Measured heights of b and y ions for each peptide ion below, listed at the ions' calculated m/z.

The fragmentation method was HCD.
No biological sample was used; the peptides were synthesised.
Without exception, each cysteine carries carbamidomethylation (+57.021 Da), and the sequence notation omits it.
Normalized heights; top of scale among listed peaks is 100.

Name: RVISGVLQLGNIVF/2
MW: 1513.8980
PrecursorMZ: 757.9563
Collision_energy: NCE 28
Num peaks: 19
166.086 3 y(1)
265.155 14 y(2)
363.237 2 b(7)²⁺
369.261 5 b(3)
427.266 7 b(8)²⁺
456.293 2 b(4)
483.808 12 b(9)²⁺
512.319 9 b(10)²⁺
569.341 28 b(11)²⁺
612.383 13 b(6)
625.883 100 b(12)²⁺
662.387 2 y(6)
675.417 3 b(13)²⁺
725.467 9 b(7)
853.525 17 b(8)
966.609 8 b(9)
1023.631 4 b(10)
1137.674 17 b(11)
1250.758 14 b(12)

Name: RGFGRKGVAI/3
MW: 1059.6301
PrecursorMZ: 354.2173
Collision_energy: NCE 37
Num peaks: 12
132.102 100 y(1)
203.139 18 y(2)
214.130 12 b(2)
287.664 32 b(5)²⁺
351.712 18 b(6)²⁺
361.198 9 b(3)
380.222 72 b(7)²⁺
418.220 23 b(4)
429.756 35 b(8)²⁺
465.275 9 b(9)²⁺
574.321 29 b(5)
759.437 9 b(7)

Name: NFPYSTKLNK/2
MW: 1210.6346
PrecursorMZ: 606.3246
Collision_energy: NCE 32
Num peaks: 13
147.113 7 y(1)
261.156 7 y(2)
262.119 18 b(2)
359.171 6 b(3)
374.240 5 y(3)
427.243 4 y(7)²⁺
475.769 97 y(8)²⁺
502.335 5 y(4)
549.303 8 y(9)²⁺
603.382 7 y(5)
690.414 39 y(6)
853.478 24 y(7)
950.531 100 y(8)

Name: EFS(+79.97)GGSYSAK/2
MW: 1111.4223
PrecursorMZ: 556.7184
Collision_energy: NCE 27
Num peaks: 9
147.113 35 y(1)
218.150 13 y(2)
277.118 22 b(2)
305.182 21 y(3)
418.663 65 y(8)²⁺
468.245 16 y(4)
492.197 9 y(9)²⁺
669.320 4 y(7)
836.319 100 y(8)